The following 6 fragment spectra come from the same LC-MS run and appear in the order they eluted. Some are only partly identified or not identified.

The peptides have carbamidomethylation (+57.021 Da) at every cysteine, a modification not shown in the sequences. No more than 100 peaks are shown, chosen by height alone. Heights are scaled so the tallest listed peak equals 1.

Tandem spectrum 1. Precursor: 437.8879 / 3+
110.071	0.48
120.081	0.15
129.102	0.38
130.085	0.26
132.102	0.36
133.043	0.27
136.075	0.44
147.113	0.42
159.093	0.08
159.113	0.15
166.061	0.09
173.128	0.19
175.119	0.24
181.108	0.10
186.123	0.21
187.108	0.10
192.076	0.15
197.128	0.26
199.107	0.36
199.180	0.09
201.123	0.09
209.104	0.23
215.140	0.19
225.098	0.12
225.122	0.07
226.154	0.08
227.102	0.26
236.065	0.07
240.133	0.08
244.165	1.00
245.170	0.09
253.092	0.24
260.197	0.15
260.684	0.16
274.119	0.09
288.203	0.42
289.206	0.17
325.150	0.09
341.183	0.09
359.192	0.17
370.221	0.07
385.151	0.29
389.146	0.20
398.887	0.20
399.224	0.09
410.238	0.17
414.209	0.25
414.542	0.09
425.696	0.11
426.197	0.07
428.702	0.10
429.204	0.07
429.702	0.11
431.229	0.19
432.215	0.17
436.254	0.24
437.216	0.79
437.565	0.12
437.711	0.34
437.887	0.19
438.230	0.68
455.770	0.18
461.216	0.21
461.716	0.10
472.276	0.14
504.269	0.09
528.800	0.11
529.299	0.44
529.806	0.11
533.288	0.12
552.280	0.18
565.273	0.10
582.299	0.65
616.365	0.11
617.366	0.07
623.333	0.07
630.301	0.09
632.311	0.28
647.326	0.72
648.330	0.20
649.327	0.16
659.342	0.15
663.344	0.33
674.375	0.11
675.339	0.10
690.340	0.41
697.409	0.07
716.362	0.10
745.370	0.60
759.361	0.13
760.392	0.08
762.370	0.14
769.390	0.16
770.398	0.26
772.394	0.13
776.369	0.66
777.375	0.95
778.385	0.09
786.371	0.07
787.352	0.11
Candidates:
#1 AHFGIHEEMLK (0.75)
Fragment annotation: 110.071 is imm H, 120.081 is imm F, 129.102 is y1-H2O, 130.085 is y1-NH3, 147.113 is y1, 181.108 is a2, 209.104 is b2, 260.197 is y2, 414.209 is y10^3+, 414.542 is y10^3+ 13C, 432.215 is precursor-NH3^3+, 437.887 is precursor^3+, 461.216 is b8^2+, 461.716 is b8^2+ 13C, 552.280 is y9^2+, 663.344 is b6, 786.371 is y6

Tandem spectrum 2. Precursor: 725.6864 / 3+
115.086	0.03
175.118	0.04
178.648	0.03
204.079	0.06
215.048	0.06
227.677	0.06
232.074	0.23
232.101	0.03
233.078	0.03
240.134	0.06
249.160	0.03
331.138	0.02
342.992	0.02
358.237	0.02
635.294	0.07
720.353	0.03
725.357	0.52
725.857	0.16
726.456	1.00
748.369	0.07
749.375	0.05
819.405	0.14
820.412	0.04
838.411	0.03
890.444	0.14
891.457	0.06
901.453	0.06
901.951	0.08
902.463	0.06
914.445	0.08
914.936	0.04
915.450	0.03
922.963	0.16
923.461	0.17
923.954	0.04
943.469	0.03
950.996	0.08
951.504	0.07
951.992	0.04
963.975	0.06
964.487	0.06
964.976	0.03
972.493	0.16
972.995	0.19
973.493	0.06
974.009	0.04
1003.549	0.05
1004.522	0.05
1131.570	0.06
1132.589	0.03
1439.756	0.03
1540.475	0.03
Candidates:
#1 ACVGNAYHK[Carbamyl]QLAALNCSVR (0.85)
Fragment annotation: 175.118 is y1, 204.079 is a2, 232.074 is b2, 233.078 is b2 13C, 331.138 is b3, 635.294 is y5, 748.369 is y6, 749.375 is y6 13C, 819.405 is y7, 820.412 is y7 13C, 890.444 is y8, 914.445 is y16-NH3^2+, 922.963 is y16^2+, 923.461 is y16^2+ 13C, 963.975 is y17-NH3^2+, 972.493 is y17^2+, 972.995 is y17^2+ 13C, 973.493 is y17^2+ 13C2, 1003.549 is y9, 1131.570 is y10, 1439.756 is y12

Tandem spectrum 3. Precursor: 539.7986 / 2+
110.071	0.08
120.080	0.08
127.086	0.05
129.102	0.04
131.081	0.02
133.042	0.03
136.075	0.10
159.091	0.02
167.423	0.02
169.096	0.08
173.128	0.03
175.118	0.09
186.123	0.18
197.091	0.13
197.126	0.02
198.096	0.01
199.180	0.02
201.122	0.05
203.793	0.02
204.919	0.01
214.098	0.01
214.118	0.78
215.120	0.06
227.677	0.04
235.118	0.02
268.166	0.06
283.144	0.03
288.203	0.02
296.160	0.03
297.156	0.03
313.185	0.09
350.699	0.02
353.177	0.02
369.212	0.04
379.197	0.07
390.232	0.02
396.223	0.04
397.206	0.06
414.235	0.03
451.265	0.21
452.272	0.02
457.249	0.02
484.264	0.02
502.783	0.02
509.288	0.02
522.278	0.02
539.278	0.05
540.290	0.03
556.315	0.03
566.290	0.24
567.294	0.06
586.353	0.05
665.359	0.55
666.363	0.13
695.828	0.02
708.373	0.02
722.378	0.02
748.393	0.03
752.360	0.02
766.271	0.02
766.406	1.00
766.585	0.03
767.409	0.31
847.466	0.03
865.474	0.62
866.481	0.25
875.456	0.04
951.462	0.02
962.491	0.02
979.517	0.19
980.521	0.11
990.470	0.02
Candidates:
#1 VNVTVDYIR (0.99)
Fragment annotation: 136.075 is imm Y, 173.128 is internal VT-CO, 175.118 is y1, 186.123 is a2, 197.091 is b2-NH3, 198.096 is b2-NH3 13C, 201.122 is internal VT, 214.118 is b2, 215.120 is b2 13C, 288.203 is y2, 296.160 is b3-NH3, 313.185 is b3, 396.223 is b4-H2O, 397.206 is b4-NH3, 414.235 is b4, 451.265 is y3, 452.272 is y3 13C, 566.290 is y4, 567.294 is y4 13C, 665.359 is y5, 666.363 is y5 13C, 748.393 is y6-H2O, 766.406 is y6, 767.409 is y6 13C, 847.466 is y7-H2O, 865.474 is y7, 866.481 is y7 13C, 962.491 is y8-NH3, 979.517 is y8, 980.521 is y8 13C

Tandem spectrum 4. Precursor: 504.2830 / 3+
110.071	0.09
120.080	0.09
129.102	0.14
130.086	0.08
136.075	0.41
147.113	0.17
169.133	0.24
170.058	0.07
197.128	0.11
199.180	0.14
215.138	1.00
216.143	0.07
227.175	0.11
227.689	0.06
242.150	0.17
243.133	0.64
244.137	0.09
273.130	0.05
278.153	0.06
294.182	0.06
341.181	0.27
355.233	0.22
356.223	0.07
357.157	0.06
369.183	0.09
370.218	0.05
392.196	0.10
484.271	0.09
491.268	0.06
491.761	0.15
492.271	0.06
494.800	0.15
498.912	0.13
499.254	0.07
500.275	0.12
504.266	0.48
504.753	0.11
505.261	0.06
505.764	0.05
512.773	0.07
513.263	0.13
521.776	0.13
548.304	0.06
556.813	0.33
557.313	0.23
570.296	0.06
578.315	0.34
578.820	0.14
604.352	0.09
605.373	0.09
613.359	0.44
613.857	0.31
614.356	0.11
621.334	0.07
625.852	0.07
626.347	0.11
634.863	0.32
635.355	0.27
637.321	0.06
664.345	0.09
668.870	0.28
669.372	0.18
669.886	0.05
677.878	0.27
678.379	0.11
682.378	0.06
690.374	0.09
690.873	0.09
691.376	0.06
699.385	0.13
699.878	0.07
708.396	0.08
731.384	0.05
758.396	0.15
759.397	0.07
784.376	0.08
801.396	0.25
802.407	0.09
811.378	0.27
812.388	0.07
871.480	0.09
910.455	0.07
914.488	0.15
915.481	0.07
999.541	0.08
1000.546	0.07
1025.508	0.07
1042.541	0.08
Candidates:
#1 LEILQIHTK[Carbamyl]NMK (0.85)
Fragment annotation: 110.071 is imm H, 129.102 is y1-H2O, 130.086 is y1-NH3, 147.113 is y1, 199.180 is internal IL-CO, 215.138 is a2, 216.143 is a2 13C, 227.175 is internal IL, 242.150 is internal LQ, 243.133 is b2, 244.137 is b2 13C, 278.153 is y2, 355.233 is internal ILQ, 356.223 is b3, 392.196 is y3, 512.773 is y8-H2O^2+, 513.263 is y8-NH3^2+, 521.776 is y8^2+, 578.315 is y9^2+, 578.820 is y9^2+ 13C, 625.852 is y10-H2O^2+, 626.347 is y10-NH3^2+, 634.863 is y10^2+, 664.345 is y5, 690.374 is y11-H2O^2+, 690.873 is y11-H2O^2+ 13C, 691.376 is y11-H2O^2+ 13C2, 699.385 is y11^2+, 784.376 is y6-NH3, 801.396 is y6, 914.488 is y7, 1025.508 is y8-NH3, 1042.541 is y8

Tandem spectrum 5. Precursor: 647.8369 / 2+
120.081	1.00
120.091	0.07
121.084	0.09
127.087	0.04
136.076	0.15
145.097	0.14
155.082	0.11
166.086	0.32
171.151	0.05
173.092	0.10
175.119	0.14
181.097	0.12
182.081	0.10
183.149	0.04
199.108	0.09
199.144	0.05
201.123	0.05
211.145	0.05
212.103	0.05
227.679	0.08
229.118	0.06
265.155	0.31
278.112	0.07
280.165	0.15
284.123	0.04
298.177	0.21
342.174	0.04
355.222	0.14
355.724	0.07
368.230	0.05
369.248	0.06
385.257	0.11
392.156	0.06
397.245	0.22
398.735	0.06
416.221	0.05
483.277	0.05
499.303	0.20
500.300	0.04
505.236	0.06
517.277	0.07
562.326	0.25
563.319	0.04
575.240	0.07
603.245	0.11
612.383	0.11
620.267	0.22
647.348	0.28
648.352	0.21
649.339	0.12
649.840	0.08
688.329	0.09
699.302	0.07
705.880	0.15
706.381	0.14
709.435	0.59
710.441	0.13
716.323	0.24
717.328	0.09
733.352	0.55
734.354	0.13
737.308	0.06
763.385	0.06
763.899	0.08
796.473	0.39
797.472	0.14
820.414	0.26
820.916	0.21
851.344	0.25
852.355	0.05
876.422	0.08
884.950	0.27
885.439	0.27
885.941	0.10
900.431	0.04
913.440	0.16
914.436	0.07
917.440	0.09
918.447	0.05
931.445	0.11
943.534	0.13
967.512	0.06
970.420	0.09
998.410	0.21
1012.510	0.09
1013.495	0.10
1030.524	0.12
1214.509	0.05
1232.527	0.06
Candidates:
#1 LDYNNIPTVVF (0.99)
Fragment annotation: 120.081 is imm F, 121.084 is imm F 13C, 136.076 is imm Y, 166.086 is y1, 201.123 is a2, 229.118 is b2, 265.155 is y2, 280.165 is internal PTV-H2O, 298.177 is internal PTV, 342.174 is internal NNI, 392.156 is internal YNN, 397.245 is internal PTVV, 505.236 is internal YNNI, 562.326 is y5, 603.245 is b5-NH3, 620.267 is b5, 716.323 is b6-NH3, 717.328 is b6-NH3 13C, 733.352 is b6, 734.354 is b6 13C, 913.440 is b8-H2O, 914.436 is b8-H2O 13C, 931.445 is b8, 1012.510 is b9-H2O, 1013.495 is b9-NH3, 1030.524 is b9

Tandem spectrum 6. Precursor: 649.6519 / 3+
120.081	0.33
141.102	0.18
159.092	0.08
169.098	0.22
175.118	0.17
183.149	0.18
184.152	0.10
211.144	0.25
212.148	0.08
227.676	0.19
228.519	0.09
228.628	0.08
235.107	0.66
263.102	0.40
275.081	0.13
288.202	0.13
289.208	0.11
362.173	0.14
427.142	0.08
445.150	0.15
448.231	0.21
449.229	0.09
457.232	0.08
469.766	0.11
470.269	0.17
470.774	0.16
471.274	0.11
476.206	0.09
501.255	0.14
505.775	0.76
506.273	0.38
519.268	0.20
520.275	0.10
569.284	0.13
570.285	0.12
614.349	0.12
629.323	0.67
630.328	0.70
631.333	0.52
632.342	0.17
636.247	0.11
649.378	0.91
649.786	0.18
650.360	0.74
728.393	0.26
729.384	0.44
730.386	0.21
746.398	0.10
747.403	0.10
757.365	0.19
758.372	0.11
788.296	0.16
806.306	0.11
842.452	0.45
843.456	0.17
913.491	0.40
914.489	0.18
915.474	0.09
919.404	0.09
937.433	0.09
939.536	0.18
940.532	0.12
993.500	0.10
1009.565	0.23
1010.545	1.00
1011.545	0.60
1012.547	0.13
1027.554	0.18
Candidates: no confident match

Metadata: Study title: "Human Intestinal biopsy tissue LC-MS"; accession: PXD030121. The sample derives from Homo sapiens. Proteomic analysis of colon biopsy tissue from ulcerative colitis patients, comparing responders and non-responders to infliximab, and severe versus mild disease without infliximab history. The aim is to identify candidate drug targets and predictors of non-response to infliximab. Experimental condition: material: colon biopsy tissue; clinical group: severe ulcerative colitis; treatment: none (no infliximab history). Digest: trypsin. Instrument: Orbitrap Exploris 480, HCD.